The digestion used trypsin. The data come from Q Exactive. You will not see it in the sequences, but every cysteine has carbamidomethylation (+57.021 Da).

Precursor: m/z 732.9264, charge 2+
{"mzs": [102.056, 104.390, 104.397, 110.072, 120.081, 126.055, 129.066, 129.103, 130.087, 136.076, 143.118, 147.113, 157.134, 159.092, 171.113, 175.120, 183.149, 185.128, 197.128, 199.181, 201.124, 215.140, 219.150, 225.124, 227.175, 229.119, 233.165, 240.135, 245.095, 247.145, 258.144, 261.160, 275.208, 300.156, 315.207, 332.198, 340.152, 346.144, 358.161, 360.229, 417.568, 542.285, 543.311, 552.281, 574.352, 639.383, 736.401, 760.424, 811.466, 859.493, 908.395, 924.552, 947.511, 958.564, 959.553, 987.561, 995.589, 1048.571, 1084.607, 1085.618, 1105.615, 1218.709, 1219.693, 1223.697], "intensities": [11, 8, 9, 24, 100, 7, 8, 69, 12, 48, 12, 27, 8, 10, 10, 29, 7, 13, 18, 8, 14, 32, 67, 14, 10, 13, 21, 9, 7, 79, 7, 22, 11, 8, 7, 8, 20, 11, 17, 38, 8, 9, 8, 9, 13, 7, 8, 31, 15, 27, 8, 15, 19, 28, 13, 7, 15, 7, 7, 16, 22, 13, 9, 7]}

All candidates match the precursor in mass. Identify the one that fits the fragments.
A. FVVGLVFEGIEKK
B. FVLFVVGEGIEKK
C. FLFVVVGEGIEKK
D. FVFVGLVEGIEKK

Answer: B (FVLFVVGEGIEKK). b and y ion matches: 5 for A, 10 for B, 7 for C and 5 for D.

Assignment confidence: 99%
Peak annotations: y_1 at 147.113, y_2 at 275.208, y_5 at 574.352, y_7 at 760.424, y_8 at 859.493, y_9 at 958.564, y_10 at 1105.615, y_11 at 1218.709, b_2 at 247.145, b_3 at 360.229, y_1-18 at 129.103, y_1-17 at 130.087, a_2 at 219.150, EGI internal at 300.156, immonium E at 102.056, immonium F at 120.081